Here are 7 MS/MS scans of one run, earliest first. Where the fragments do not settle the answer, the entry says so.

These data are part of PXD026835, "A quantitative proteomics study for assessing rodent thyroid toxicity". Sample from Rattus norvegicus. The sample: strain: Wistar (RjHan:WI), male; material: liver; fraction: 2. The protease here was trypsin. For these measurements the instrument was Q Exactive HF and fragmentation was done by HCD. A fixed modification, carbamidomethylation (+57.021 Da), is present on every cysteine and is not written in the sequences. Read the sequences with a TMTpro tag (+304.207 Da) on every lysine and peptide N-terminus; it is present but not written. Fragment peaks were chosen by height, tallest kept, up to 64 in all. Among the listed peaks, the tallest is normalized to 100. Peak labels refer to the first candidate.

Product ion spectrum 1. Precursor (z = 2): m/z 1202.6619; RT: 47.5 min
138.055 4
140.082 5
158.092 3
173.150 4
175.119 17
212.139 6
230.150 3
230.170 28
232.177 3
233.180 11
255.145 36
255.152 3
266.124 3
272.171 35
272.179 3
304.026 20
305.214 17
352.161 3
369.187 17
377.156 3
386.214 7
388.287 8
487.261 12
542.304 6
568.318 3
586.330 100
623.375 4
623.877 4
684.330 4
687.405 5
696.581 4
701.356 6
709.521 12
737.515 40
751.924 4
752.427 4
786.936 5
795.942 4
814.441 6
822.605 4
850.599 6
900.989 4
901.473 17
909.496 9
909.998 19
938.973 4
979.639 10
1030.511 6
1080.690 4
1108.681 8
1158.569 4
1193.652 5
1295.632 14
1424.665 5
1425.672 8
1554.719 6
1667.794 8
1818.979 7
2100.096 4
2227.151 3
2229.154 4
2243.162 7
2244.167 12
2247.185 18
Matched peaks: 175.119 is y1; 272.171 is y2; 386.214 is y3; 487.261 is y4; 586.330 is y5; 701.356 is y6; 814.441 is y7; 901.473 is y8; 1030.511 is y9; 1158.569 is y10; 1295.632 is y11; 1424.665 is y12; 737.515 is b1; 850.599 is b2; 979.639 is b3; 1108.681 is b4; 751.924 is b7 2+; 909.496 is b10 2+; 158.092 is y1-NH3; 255.145 is y2-NH3; 369.187 is y3-NH3; 568.318 is y5-H2O; 684.330 is y6-NH3; 900.989 is b10-NH3 2+; 709.521 is a1; 822.605 is a2; 1080.690 is a4; 1193.652 is precursor-NH3 2+; 266.124 is internal-HQ; 305.214 is whole tag; 752.427 is b7 2+ iso1; 909.998 is b10 2+ iso1; 1425.672 is y12 iso1
Peptide: KIEEHQESLDVTNPR at M+1
Estimated probability: 0.99
Intensity explained: 68%
Residues the ladder does not order: none

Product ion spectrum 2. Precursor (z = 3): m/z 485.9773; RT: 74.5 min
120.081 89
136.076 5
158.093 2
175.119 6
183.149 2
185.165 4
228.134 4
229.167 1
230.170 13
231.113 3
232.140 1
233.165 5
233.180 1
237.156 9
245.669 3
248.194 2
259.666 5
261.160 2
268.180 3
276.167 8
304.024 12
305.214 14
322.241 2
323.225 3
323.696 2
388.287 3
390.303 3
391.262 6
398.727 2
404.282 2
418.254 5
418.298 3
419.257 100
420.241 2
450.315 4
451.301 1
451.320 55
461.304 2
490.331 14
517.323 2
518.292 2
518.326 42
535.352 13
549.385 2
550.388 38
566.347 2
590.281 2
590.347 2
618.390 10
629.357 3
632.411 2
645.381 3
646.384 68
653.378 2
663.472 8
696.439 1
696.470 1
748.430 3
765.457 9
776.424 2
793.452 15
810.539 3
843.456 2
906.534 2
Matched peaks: 451.320 is y1; 550.388 is y2; 663.472 is y3; 810.539 is y4; 419.257 is b1; 518.326 is b2; 646.384 is b3; 793.452 is b4; 906.534 is b5; 629.357 is b3-NH3; 776.424 is b4-NH3; 391.262 is a1; 490.331 is a2; 618.390 is a3; 765.457 is a4; 228.134 is internal-VQ; 233.165 is internal-FL-CO; 261.160 is internal-FL; 120.081 is imm(F); 305.214 is whole tag
Peptide: NVQFLVK
Estimated probability: 0.99
Intensity explained: 76%
Cleavage: one end was not made by the enzyme
Residues the ladder does not order: none

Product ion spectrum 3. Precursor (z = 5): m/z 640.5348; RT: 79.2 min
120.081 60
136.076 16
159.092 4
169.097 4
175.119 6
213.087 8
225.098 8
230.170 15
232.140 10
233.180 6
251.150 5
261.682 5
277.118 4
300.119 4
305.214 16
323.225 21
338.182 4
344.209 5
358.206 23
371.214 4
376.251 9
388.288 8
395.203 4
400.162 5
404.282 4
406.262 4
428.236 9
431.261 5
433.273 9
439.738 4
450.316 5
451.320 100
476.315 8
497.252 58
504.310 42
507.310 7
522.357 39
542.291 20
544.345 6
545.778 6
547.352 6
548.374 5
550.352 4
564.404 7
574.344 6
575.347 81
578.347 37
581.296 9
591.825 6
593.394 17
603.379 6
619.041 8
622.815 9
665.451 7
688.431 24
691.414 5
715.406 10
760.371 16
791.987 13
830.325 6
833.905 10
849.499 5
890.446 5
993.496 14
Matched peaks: 451.320 is y1; 522.357 is y2; 261.682 is y2 2+; 593.394 is y3; 406.262 is b1; 507.310 is b2; 578.347 is b3; 715.406 is b4; 358.206 is b4 2+; 439.738 is b5 2+; 993.496 is b6; 497.252 is b6 2+; 545.778 is b7 2+; 581.296 is b8 2+; 760.371 is b11 2+; 833.905 is b12 2+; 890.446 is b13 2+; 622.815 is b9-H2O 2+; 550.352 is a3; 169.097 is internal-PA; 213.087 is internal-DP; 225.098 is internal-HS; 251.150 is internal-LH; 277.118 is internal-EF; 300.119 is internal-SPD; 338.182 is internal-LHS; 120.081 is imm(F); 136.076 is imm(Y); 305.214 is whole tag
Peptide: TTAHYDPATQEFILHSPDFEAAK at M+1
Estimated probability: 0.99
Intensity explained: 57%
Residues the ladder does not order: T9-E11, L14-E20

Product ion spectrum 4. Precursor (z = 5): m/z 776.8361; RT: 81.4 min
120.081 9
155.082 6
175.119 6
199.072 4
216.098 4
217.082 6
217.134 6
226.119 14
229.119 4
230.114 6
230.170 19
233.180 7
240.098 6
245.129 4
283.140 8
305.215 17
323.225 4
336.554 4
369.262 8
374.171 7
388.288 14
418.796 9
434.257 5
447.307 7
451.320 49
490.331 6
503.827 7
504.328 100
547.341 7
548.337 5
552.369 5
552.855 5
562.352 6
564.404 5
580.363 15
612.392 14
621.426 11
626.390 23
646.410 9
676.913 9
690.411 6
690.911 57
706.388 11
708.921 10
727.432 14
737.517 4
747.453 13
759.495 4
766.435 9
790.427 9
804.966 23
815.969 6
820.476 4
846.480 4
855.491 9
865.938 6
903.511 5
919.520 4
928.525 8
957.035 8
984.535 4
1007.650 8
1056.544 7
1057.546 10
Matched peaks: 451.320 is y1; 580.363 is y2; 727.432 is y3; 855.491 is y4; 984.535 is y5; 708.921 is y6 2+; 766.435 is y7 2+; 815.969 is y8 2+; 928.525 is y10 2+; 957.035 is y11 2+; 737.517 is b1; 369.262 is b1 2+; 418.796 is b2 2+; 447.307 is b3 2+; 1007.650 is b4; 504.328 is b4 2+; 552.855 is b5 2+; 626.390 is b6 2+; 690.911 is b7 2+; 747.453 is b8 2+; 804.966 is b9 2+; 919.520 is b11 2+; 562.352 is y2-H2O; 846.480 is b10-H2O 2+; 155.082 is internal-GP; 199.072 is internal-DT-H2O; 217.082 is internal-DT; 217.134 is internal-PF-CO; 226.119 is internal-PQ; 229.119 is internal-LD; 230.114 is internal-TQ; 245.129 is internal-PF; 283.140 is internal-QGP; 374.171 is internal-PFE; 548.337 is internal-DK; 690.411 is internal-KEQ; 120.081 is imm(F); 305.215 is whole tag
Peptide: KVGNPFELDTQQGPQVDKEQFEK at M+2
Estimated probability: 0.99
Intensity explained: 72%
Residues the ladder does not order: T10-Q11, P14-Q15

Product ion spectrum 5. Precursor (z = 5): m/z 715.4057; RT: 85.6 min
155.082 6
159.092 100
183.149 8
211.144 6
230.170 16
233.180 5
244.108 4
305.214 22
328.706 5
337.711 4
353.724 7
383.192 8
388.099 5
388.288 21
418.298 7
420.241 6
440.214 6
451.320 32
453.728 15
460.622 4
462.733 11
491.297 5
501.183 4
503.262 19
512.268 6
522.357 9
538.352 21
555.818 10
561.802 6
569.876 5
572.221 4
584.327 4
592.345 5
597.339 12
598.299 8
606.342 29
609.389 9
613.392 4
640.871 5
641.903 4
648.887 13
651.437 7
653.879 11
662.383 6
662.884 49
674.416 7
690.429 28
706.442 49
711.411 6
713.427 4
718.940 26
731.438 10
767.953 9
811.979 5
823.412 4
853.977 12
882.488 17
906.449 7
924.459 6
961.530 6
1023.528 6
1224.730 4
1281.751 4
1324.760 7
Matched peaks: 451.320 is y1; 522.357 is y2; 609.389 is y3; 706.442 is y4; 353.724 is y4 2+; 569.876 is y5 2+; 613.392 is y6 2+; 641.903 is y7 2+; 690.429 is y8 2+; 460.622 is y8 3+; 718.940 is y9 2+; 811.979 is y10 2+; 420.241 is b1; 491.297 is b3 2+; 555.818 is b4 2+; 606.342 is b5 2+; 1324.760 is b6; 662.884 is b6 2+; 711.411 is b7 2+; 767.953 is b8 2+; 853.977 is b10 2+; 882.488 is b11 2+; 597.339 is b5-H2O 2+; 653.879 is b6-H2O 2+; 155.082 is internal-GP; 183.149 is internal-LP-CO; 211.144 is internal-LP; 244.108 is internal-GW; 383.192 is internal-PLGD; 440.214 is internal-PLGDG; 674.416 is internal-PGSK; 159.092 is imm(W); 305.214 is whole tag
Peptide: DKEETLPLGDGWWGPGSKPSAK at M+1
Estimated probability: 0.99
Intensity explained: 68%
Residues the ladder does not order: K2-E3, G9-D10

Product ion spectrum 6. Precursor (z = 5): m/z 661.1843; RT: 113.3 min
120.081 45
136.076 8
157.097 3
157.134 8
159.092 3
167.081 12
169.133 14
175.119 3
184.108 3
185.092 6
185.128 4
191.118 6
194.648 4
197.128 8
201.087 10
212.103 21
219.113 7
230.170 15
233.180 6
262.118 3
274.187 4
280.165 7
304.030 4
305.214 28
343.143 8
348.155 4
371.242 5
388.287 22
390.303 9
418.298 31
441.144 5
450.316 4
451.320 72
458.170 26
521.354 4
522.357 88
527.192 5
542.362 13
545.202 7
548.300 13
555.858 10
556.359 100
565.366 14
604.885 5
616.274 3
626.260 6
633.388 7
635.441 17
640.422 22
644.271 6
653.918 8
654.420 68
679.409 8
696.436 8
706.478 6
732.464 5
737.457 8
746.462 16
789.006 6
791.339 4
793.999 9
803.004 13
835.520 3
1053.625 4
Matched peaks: 451.320 is y1; 522.357 is y2; 635.441 is y3; 706.478 is y4; 835.520 is y5; 1053.625 is y7; 418.298 is b1; 565.366 is b2; 679.409 is b3; 556.359 is b4 2+; 604.885 is b5 2+; 654.420 is b6 2+; 746.462 is b8 2+; 803.004 is b9 2+; 737.457 is b8-H2O 2+; 793.999 is b9-H2O 2+; 390.303 is a1; 157.097 is internal-PS-CO; 157.134 is internal-AI-CO; 167.081 is internal-PS-H2O; 169.133 is internal-PV-CO; 184.108 is internal-PN-CO; 185.092 is internal-PS; 185.128 is internal-AI; 191.118 is internal-FA-CO; 197.128 is internal-PV; 201.087 is internal-AE; 212.103 is internal-PN; 219.113 is internal-FA; 262.118 is internal-FN; 343.143 is internal-PNM; 348.155 is internal-FAE; 458.170 is internal-PNMD; 545.202 is internal-PNMDS; 644.271 is internal-PNMDSV; 120.081 is imm(F); 305.214 is whole tag
Peptide: IFNKPVPSLPNMDSVFAEAIAK at M+1
Estimated probability: 0.98
Intensity explained: 77%
Residues the ladder does not order: P7-S8, P10-V15, F16-A17

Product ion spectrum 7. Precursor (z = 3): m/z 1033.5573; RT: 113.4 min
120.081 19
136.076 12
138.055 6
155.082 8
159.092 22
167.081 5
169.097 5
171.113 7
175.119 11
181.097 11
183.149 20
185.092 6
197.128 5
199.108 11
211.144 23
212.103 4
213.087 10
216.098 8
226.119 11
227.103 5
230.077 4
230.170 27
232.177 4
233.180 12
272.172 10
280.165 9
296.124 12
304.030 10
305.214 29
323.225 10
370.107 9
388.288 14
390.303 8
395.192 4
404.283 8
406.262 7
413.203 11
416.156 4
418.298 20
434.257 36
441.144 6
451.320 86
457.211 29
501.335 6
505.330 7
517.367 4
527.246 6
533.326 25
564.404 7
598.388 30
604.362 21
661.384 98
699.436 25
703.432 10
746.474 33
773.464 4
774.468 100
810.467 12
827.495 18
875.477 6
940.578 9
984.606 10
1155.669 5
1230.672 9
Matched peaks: 451.320 is y1; 598.388 is y2; 699.436 is y3; 827.495 is y4; 940.578 is y5; 1155.669 is y7; 434.257 is b1; 533.326 is b2; 604.362 is b3; 661.384 is b4; 774.468 is b5; 984.606 is b7; 1230.672 is b9; 810.467 is y4-NH3; 406.262 is a1; 505.330 is a2; 746.474 is a5; 171.113 is internal-VA; 181.097 is internal-PT-H2O; 183.149 is internal-IP-CO; 185.092 is internal-DP-CO; 199.108 is internal-PT; 211.144 is internal-IP; 213.087 is internal-DP; 216.098 is internal-SQ; 230.077 is internal-N(+0.98)N; 413.203 is internal-DPTV; 416.156 is internal-N(+0.98)NW; 457.211 is internal-PLMD; 527.246 is internal-PTVN(+0.98)N; 120.081 is imm(F); 159.092 is imm(W); 305.214 is whole tag
Peptide: EVAGIPLMDPTVN(+0.98)NWSQIQTFK at M+1
Estimated probability: 0.45
Other contenders: EVAGIPLMDPTVNN(+0.98)WSQIQTFK at M+1 (prob. 0.40)